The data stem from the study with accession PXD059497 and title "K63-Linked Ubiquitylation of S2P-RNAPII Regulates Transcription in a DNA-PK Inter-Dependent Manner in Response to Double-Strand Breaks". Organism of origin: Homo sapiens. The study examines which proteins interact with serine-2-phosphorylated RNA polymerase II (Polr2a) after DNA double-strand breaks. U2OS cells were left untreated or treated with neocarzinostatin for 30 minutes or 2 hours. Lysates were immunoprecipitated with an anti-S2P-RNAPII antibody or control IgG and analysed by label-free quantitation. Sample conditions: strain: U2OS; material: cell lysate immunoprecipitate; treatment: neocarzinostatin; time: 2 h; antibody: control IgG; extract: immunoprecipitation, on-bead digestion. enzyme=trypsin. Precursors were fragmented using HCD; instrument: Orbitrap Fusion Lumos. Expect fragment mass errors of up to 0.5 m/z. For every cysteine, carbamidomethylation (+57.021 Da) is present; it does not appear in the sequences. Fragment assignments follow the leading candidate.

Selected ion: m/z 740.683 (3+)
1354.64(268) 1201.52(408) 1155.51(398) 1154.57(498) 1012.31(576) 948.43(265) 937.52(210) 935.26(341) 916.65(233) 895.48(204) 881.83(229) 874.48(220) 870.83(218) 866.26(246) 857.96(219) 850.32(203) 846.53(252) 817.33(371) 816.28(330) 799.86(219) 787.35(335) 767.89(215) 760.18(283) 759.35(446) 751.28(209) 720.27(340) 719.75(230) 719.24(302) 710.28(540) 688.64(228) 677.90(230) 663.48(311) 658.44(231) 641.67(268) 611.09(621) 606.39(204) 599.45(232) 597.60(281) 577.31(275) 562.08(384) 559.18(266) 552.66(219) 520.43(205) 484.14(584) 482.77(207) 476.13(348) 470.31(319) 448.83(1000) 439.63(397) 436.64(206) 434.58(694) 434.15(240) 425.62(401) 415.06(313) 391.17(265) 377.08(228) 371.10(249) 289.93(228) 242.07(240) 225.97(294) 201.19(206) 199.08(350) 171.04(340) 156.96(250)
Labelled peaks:
b2-H2O	199.08
b8(2+)	448.83
b9(2+)	484.14
b5	559.18
b11(2+)	562.08
y4	577.31
b13(2+)	677.90
y6	719.24
b14(2+)	751.28
b7	759.35
b7 iso1	760.18
b15(2+)	787.35
y7	866.26
y8	937.52
y10	1154.57
y10 iso1	1155.51
b13	1354.64
Proposed sequence: DTGERLSHAVGCAFAACLER (confident, 99%)
Elemental formula: C91H146N30O31S2
Intensity explained: 31%
Bond coverage: 11 of 19
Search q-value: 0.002
From protein: Protein numb homolog (NUMB, P49757)
Neutral mass: 2219.027 Da
Order taken from the database: D1-R5, L6-S7, C17-R20